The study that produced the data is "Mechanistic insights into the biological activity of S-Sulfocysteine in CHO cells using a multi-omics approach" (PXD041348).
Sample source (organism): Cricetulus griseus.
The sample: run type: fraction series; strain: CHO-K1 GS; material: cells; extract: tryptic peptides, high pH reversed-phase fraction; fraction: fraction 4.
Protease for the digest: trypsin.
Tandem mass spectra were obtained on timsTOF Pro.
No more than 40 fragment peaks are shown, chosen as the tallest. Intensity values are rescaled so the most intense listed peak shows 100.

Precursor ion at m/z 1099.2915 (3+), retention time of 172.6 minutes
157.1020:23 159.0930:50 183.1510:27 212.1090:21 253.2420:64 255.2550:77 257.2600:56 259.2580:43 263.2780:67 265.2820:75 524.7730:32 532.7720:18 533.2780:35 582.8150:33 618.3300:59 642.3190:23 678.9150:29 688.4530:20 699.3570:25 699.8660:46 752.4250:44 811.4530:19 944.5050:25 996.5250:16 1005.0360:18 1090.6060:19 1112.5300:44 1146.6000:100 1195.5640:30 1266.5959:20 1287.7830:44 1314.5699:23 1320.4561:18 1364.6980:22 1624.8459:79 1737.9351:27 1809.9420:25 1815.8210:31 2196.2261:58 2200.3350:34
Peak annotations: 1287.78: y9+; 1112.53: b9+; 1624.85: b14+; 1737.94: b15+; 678.92: y10-H2O++; 1195.56: b10-H2O+; 1266.60: b11-H2O+
Top candidate: (+304.21)-GFGGAMTDATALNILALSPSAQNLLLK(+304.21)
Posterior probability: 60%